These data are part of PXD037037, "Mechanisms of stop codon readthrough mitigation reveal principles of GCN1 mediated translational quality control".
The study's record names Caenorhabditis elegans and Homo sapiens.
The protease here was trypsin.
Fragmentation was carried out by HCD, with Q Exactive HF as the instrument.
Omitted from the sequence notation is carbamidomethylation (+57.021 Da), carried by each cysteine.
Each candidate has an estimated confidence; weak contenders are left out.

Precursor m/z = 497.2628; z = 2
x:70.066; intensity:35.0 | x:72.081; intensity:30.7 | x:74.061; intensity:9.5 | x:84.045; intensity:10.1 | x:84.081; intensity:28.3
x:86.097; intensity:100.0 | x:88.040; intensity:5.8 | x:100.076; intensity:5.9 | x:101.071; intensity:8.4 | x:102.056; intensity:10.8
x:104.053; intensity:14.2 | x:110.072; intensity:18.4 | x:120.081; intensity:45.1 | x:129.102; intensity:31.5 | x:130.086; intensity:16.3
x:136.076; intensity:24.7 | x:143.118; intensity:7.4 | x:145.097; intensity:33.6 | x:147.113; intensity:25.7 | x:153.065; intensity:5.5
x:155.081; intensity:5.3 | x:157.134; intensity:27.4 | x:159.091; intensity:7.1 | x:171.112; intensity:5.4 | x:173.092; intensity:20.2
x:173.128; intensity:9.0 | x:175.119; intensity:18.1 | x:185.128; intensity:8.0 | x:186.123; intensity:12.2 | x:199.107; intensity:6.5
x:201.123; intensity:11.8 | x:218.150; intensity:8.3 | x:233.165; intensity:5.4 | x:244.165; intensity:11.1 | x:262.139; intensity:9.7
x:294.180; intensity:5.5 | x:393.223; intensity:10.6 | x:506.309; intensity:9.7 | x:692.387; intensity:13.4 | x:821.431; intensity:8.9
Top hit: TAEWLAFR
Match confidence: 99%
PTMs: none | Precursor mass error: +3.1 ppm | Cleavages seen: 5 of 7 | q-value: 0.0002 | Protein: Probable geranylgeranyl transferase type-2 subunit beta (ggtb-1, P41992) | Protein's organism: Caenorhabditis elegans | Stretches of unproven order: T1-A2, A6-F7
Fragment annotation: a1 = 74.061, immonium E-H2O = 84.045, immonium L/I = 86.097, immonium E = 102.056, immonium F = 120.081, a2 = 145.097, b2-H2O = 155.081, internal-LA-CO = 157.134, immonium W = 159.091, b2 = 173.092, y1 = 175.119, internal-LA = 185.128, y3 = 393.223, y4 = 506.309, y5 = 692.387, y6 = 821.431